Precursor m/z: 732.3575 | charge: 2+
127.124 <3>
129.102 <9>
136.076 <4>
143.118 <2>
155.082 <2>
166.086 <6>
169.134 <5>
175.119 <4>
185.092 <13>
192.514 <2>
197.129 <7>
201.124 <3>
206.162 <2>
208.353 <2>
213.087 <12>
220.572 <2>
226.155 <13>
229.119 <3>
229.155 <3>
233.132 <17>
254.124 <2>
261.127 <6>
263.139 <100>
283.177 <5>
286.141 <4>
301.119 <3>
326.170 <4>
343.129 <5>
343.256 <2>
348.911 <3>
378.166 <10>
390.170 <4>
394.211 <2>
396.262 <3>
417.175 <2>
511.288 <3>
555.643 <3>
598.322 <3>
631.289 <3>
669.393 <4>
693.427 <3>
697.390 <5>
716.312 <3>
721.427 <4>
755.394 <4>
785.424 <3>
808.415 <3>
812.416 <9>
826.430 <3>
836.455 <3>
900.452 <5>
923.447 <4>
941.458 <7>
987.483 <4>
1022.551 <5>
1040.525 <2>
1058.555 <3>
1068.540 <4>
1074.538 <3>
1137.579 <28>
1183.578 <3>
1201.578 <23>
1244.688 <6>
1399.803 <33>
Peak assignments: y1 +F (166.086), y2 +P (263.139), y3 +D (378.166), y10 (1074.538), b2 +M(+15.99)I (261.127), b3 +E (390.170), b7 (785.424), b8 +D (900.452), b9 +S (987.483), b11 +VD (1201.578), b2-CH4SO (197.129), b3-CH4SO (326.170), b7-CH4SO (721.427), b8-CH4SO (836.455), b10-CH4SO (1022.551), b10-H2O (1068.540), b11-CH4SO (1137.579), b11-H2O (1183.578), a2 (233.132), internal-GP (155.082), internal-DP-CO (185.092), internal-ID-CO (201.124), internal-DP (213.087), internal-PK (226.155), internal-ID (229.119), internal-GPK (283.177), internal-GPKI (396.262)
Likeliest peptide: M(+15.99)IEGPKIDSVDPF
Match confidence: 99%
Mods: oxidation on M1
Elemental formula: C65H102N14O22S
Precursor mass error: -0.6 ppm
Intensity explained: 64%
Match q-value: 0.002
Protein match: Guanyl-specific ribonuclease pgl-3 (pgl-3, G5EBV6)
Position in protein: 208-220
Protein's organism: Caenorhabditis elegans
Observed mass: 1462.700 Da

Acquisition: Sample: Caenorhabditis elegans. Experimental condition: strain: syp-4::ha(ie29); gfp::cosa-1(meIs8); genotype: HA-tagged SYP-4, GFP-tagged COSA-1; material: meiotic nuclei from germline; time: young adult (48 hours after L1); medium: peptone-enriched nematode growth medium with E. coli OP50; treatment: bait: anti-HA antibody (SYP-4::HA); extract: anti-HA immunoprecipitation, in-gel digestion. For digestion, chymotrypsin was used.